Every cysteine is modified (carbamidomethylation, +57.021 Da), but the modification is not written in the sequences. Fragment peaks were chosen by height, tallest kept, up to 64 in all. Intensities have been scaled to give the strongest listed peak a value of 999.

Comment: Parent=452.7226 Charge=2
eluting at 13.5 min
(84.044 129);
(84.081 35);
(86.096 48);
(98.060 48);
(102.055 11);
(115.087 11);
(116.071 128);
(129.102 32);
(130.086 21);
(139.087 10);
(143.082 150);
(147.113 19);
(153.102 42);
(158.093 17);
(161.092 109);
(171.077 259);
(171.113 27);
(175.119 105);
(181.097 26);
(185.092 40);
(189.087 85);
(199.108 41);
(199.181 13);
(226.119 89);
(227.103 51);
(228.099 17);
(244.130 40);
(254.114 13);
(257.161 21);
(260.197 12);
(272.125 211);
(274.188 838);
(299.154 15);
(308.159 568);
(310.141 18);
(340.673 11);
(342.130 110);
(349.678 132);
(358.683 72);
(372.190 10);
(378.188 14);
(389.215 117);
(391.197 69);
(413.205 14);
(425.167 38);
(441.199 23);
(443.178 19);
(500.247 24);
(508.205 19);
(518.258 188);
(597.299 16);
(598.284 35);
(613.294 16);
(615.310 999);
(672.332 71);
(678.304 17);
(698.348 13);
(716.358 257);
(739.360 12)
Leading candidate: STTPEDVR, probability 99%
Mods: none
Monoisotopic mass: 903.4298 Da
Backbone bonds with an ion: 6 of 7
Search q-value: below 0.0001
Source protein: RRM domain-containing protein (KIW84_030064, A0A9D5AYW5)
Location: 200-207
Species: Pisum sativum
Order taken from the database: S1-T2
Peak assignments: 84.04 is imm E-H2O; 102.06 is imm E; 158.09 is y1-NH3; 161.09 is a2; 171.08 is b2-H2O; 171.11 is int. TP-CO; 175.12 is y1; 181.10 is int. TP-H2O; 189.09 is b2; 199.11 is int. TP; 227.10 is int. PE; 257.16 is y2-NH3; 272.13 is b3-H2O; 274.19 is y2; 299.15 is y5-H2O^2+; 308.16 is y5^2+; 342.13 is int. PED; 349.68 is y6-H2O^2+; 358.68 is y6^2+; 372.19 is y3-NH3; 389.22 is y3; 441.20 is int. PEDV; 443.18 is int. TPED; 500.25 is y4-H2O; 518.26 is y4; 597.30 is y5-H2O; 598.28 is y5-NH3; 615.31 is y5; 698.35 is y6-H2O; 716.36 is y6

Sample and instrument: The analysed material came from Lathyrus oleraceus. Recorded for this sample: material: chloroplast membrane fraction; extract: sucrose gradient membrane fraction, in-gel tryptic digest. The protein sample was treated with trypsin for digestion. The experiment used Orbitrap Eclipse as its mass spectrometer.